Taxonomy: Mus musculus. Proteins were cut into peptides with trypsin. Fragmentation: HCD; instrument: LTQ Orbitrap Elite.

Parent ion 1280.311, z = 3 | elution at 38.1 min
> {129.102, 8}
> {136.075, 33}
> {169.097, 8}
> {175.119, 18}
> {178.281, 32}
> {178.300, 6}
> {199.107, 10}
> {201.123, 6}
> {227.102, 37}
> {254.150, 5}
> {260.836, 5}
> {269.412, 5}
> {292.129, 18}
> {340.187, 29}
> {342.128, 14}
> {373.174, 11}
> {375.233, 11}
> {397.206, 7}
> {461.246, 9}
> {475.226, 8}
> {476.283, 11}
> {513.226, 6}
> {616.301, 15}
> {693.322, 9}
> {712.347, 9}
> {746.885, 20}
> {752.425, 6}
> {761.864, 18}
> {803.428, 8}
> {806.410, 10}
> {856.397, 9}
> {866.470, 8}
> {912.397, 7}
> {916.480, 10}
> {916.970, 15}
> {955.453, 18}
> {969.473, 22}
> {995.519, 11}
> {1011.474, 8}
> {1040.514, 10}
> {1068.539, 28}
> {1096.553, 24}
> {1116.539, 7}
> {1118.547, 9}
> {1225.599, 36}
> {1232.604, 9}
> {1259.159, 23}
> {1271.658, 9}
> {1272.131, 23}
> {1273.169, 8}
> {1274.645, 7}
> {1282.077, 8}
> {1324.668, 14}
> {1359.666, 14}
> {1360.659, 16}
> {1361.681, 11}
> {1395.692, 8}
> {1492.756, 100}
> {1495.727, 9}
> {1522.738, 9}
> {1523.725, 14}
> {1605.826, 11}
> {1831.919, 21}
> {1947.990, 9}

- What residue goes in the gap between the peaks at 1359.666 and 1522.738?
  The observed gap, 163.072, agrees with the residue mass of tyrosine (Y), 163.063.

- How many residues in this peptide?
  Residues: 33.

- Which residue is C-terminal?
  Arginine, i.e. R.

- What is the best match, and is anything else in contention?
  - IPFETFAYVYQYLSGLDPELPAVETENYLTSLR: firm, 98%

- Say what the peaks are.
  175.119 -> y1, 375.233 -> y3, 476.283 -> y4, 752.425 -> y6, 866.470 -> y7, 995.519 -> y8, 1096.553 -> y9, 1225.599 -> y10, 1324.668 -> y11, 1395.692 -> y12, 1492.756 -> y13, 746.885 -> y13(2+), 1605.826 -> y14, 803.428 -> y14(2+), 1831.919 -> y16, 916.480 -> y16(2+), 806.410 -> b7, 969.473 -> b8, 1068.539 -> b9, 1359.666 -> b11, 1522.738 -> b12, 1274.645 -> prec-17(3+), 169.097 -> internal-PA, 199.107 -> internal-PE-28, 201.123 -> internal-LS, 227.102 -> internal-PE, 292.129 -> internal-YQ, 340.187 -> internal-PEL, 342.128 -> internal-DPE, 373.174 -> internal-SGLD, 397.206 -> internal-PAVE, 693.322 -> internal-PFETFA, 136.075 -> Y immonium, 1360.659 -> b11 M+1

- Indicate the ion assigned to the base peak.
  m/z 1492.756: y13, the last 13 residues (PAVETENYLTSLR), charge 1+.